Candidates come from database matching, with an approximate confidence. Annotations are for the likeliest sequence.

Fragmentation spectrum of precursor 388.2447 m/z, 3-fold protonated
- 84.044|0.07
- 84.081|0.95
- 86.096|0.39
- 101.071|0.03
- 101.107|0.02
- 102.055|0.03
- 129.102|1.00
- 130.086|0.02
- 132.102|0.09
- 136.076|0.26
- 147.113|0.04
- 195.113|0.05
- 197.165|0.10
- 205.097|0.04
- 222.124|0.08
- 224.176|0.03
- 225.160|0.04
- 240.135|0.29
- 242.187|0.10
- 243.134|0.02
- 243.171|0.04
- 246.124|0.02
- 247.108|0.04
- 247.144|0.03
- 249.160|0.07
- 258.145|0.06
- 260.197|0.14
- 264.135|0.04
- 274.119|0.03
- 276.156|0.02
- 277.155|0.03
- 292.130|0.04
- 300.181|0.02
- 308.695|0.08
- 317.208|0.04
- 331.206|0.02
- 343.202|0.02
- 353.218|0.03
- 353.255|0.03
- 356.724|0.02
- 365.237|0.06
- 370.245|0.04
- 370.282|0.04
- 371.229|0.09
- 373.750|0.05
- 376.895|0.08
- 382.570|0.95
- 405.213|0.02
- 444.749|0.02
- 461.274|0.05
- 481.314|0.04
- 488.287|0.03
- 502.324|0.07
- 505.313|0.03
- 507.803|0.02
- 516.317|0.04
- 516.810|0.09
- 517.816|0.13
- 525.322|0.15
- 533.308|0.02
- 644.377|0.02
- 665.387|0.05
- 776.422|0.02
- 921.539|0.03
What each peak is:
132.102 y1
260.197 y2
502.324 y4
665.387 y5
921.539 y7
461.274 y7(2+)
517.816 y8(2+)
242.187 b2
370.282 b3
331.206 b5(2+)
516.317 b8(2+)
243.171 y2-17
371.229 y3-18
776.422 y6-17
224.176 b2-18
225.160 b2-17
353.255 b3-17
481.314 b4-17
644.377 b5-17
507.803 b8-17(2+)
101.107 a1
382.570 precursor-17(3+)
240.135 int. EK-18
243.134 int. IE
249.160 int. YI-28
258.145 int. EK
264.135 int. QY-28
277.155 int. YI
292.130 int. QY
370.245 int. LKQ
405.213 int. QYI
533.308 int. LKQY
84.044 imm(E-18)
84.081 imm(K-17)
86.096 imm(L/I)
101.071 imm(Q)
102.055 imm(E)
136.076 imm(Y)
Top candidate: KLKQYIEKL, near certain
Formula: C55H95N13O14
Monoisotopic mass: 1161.7121 Da
Mass error: +0.1 ppm
Matched intensity: 66%
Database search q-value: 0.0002
Taxon: Homo sapiens
Residues the ladder does not order: I6-E7

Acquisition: The specimen is from Homo sapiens. Recorded for this sample: run type: fraction series; strain: SK-N-MC expressing HLA-A*02:01; material: cells; health: Ewing sarcoma; treatment: interferon gamma; dose: 100 IU/mL; time: 24 h; extract: HLA class I peptides (bb7.2 immunoprecipitation); fraction: 9. A protease was not used on the sample before the peptides were measured. Acquired on Orbitrap Fusion with HCD.